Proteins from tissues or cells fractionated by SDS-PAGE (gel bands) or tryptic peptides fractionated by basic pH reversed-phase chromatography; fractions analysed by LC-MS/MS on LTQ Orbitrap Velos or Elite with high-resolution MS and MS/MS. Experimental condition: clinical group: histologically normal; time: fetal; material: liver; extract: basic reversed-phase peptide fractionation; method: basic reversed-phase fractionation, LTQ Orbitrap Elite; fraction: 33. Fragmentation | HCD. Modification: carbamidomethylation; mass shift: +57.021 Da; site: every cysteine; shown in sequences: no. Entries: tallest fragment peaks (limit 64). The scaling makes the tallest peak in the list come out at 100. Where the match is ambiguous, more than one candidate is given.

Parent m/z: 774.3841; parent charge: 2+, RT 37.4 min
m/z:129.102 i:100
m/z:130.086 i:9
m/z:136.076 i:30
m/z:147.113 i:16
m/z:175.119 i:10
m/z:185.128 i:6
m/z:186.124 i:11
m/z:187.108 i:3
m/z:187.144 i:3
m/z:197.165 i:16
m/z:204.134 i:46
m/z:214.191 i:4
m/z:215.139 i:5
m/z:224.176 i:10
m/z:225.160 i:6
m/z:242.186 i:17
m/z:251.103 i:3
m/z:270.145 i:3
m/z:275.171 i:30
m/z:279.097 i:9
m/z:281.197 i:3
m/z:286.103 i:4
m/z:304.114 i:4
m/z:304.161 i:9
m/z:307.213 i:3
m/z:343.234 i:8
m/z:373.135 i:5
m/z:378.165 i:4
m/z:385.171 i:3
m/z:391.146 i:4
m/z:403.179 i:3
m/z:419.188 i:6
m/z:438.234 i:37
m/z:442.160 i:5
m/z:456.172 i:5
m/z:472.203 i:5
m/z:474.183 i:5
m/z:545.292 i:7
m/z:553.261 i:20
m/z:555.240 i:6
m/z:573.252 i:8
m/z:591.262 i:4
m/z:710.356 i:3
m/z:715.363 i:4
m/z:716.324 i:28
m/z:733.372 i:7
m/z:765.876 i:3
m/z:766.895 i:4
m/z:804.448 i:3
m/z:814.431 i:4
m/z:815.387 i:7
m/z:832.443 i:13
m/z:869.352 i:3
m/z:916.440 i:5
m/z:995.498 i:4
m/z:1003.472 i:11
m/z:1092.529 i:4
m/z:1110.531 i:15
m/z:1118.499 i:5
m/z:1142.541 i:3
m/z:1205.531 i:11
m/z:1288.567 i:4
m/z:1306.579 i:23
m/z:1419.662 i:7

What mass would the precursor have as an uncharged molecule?
Subtract 1.00728 from the m/z and multiply the result by 2: 1546.754 Da.

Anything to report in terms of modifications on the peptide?
Negative.

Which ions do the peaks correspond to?
129.102 is y1-H2O, 130.086 is y1-NH3, 136.076 is immonium Y, 147.113 is y1, 186.124 is y2-H2O, 187.108 is y2-NH3, 187.144 is internal-LT-CO, 204.134 is y2, 214.191 is a2, 215.139 is internal-LT, 224.176 is b2-H2O, 225.160 is b2-NH3, 242.186 is b2, 251.103 is internal-YD-CO, 275.171 is y3, 279.097 is internal-YD, 286.103 is internal-TSD-H2O, 304.114 is internal-TSD, 343.234 is b3, 378.165 is internal-VYD, 391.146 is internal-TSDS, 403.179 is internal-DSTV, 438.234 is y4, 442.160 is internal-YDY, 545.292 is b5, 553.261 is y5, 715.363 is b7-H2O, 716.324 is y6, 733.372 is b7, 765.876 is precursor-NH3 2+, 804.448 is a8, 814.431 is b8-H2O, 815.387 is y7, 832.443 is b8, 916.440 is y8, 995.498 is b9, 1003.472 is y9, 1092.529 is b10-H2O, 1110.531 is b10, 1118.499 is y10, 1205.531 is y11, 1288.567 is y12-H2O, 1306.579 is y12, 1419.662 is y13

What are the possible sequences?
#1 KLTSDSTVYDYAGK: confident

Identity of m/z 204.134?
The peak at m/z 204.134 is assigned to y2, which represents the last 2 residues (GK), charge 1+.